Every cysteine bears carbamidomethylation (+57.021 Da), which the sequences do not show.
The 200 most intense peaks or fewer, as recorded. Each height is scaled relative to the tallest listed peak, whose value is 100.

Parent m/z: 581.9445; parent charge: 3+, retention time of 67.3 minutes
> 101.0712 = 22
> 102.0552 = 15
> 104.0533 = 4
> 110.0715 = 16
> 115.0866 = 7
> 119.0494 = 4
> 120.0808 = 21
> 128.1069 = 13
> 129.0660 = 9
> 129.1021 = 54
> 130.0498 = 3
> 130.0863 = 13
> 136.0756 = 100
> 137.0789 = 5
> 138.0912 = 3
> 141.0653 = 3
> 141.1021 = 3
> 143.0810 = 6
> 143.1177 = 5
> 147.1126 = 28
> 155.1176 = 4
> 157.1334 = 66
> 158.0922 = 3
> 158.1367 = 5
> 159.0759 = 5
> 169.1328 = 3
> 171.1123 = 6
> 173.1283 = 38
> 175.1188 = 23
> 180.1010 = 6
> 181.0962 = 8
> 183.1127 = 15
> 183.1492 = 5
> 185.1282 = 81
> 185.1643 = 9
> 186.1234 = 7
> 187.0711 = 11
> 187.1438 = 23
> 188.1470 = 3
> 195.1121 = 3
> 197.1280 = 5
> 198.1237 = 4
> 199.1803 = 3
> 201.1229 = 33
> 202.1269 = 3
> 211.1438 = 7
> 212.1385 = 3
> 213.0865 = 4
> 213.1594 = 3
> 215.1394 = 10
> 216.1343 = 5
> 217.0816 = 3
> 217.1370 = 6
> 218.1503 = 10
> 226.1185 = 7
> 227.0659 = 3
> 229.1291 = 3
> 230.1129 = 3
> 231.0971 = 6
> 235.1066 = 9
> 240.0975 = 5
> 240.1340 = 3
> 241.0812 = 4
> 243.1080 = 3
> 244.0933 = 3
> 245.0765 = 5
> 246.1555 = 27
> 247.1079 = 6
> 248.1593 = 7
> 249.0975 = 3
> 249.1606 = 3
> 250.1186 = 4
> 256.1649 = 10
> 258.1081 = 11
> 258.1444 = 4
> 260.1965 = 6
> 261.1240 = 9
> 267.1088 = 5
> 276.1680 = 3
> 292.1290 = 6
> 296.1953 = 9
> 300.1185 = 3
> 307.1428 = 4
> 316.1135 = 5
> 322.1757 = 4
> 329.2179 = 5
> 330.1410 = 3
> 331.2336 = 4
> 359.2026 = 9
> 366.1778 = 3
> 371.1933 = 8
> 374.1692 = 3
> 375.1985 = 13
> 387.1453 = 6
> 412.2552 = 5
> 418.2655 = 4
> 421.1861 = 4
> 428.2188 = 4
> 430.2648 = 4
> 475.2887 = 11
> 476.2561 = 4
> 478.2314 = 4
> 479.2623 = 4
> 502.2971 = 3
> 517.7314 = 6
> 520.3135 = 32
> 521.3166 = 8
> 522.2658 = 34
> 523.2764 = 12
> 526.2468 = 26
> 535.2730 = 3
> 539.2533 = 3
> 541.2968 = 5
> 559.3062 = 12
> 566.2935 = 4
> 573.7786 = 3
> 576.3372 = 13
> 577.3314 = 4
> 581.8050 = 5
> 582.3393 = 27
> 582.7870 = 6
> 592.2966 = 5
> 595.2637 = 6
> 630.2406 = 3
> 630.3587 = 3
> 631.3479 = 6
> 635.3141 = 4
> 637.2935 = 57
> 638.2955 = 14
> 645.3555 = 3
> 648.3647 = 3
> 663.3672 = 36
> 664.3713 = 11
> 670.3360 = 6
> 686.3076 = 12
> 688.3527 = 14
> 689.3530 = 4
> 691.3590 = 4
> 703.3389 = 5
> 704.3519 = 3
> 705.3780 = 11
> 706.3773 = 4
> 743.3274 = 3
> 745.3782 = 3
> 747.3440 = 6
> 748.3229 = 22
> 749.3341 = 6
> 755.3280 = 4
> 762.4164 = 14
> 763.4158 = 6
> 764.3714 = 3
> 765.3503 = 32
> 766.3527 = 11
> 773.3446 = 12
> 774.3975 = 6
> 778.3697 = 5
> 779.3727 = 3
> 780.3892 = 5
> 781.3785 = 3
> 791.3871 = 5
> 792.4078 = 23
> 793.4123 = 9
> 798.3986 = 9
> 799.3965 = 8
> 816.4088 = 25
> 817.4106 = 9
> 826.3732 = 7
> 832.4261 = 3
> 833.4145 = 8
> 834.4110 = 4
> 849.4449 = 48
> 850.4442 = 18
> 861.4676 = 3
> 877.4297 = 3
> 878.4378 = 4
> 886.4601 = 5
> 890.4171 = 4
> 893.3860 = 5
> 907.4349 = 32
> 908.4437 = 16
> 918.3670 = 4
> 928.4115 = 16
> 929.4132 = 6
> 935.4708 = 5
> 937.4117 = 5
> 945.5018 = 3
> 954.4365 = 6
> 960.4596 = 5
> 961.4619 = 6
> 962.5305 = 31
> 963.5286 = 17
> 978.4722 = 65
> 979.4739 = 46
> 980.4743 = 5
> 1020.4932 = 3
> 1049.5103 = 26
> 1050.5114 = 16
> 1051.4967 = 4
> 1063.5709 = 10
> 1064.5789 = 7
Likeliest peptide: KSLTEEQYQDFEAR
Conf.: 0.99
Formula: C75H114N20O28 | Calculated monoisotopic mass: 1742.8111 Da | Error: +0.3 ppm | Explained intensity: 26% | Cleavages seen: 12 of 13 | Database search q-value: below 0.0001 | Protein match: Probable phospholipid-transporting ATPase IIA (Atp9a, O70228) | Residues: 604-617 | Species: Mus musculus | Neutral mass: 1742.812 Da | Order taken from the database: K1-S2
Peak assignments: immonium Q 101.0712 | immonium E 102.0552 | immonium F 120.0808 | immonium Y 136.0756 | immonium Y iso1 137.0789 | y1-NH3 158.0922 | y1 175.1188 | b2-H2O 198.1237 | b2 216.1343 | y2-NH3 229.1291 | y2 246.1555 | b3 329.2179 | y3 375.1985 | b4-H2O 412.2552 | b4 430.2648 | y4 522.2658 | b5-H2O 541.2968 | b5 559.3062 | y5 637.2935 | y5 iso1 638.2955 | b6-H2O 670.3360 | b6 688.3527 | b6 iso1 689.3530 | y6-H2O 747.3440 | y6-NH3 748.3229 | y6 765.3503 | y6 iso1 766.3527 | b7-H2O 798.3986 | b7-H2O iso1 799.3965 | b7 816.4088 | b7 iso1 817.4106 | y7 928.4115 | y7 iso1 929.4132 | b8-H2O 961.4619
Probably mixed in: VTLSNQPYIK [z=2] - y1 147.1126 | b2 201.1229 | y2 260.1965 | y4 520.3135 | y6 762.4164 | y7 849.4449 | y8 962.5305 | y9 1063.5709

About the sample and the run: The sample material stems from Mus musculus. Recorded for this sample: genotype: wild type; material: forebrain; extract: integral membrane fraction (carbonate-extracted); time: adult. Digestion of the proteins employed trypsin.